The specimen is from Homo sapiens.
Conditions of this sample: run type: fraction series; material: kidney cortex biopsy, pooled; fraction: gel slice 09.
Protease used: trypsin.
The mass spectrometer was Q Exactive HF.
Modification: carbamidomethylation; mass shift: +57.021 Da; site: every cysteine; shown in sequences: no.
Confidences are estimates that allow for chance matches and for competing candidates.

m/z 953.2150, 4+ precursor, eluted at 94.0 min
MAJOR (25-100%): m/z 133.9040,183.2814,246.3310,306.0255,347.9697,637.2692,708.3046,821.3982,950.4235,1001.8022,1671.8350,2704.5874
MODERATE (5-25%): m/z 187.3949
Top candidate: LNVFAKPEATEVSPNKGTLSVM(ox)EDSAQEIATCNSR
Posterior probability: 60%
Measured neutral mass: 3808.831 Da
Annotation: y5+ 637.2692, y6+ 708.3046, y7+ 821.3982, y8+ 950.4235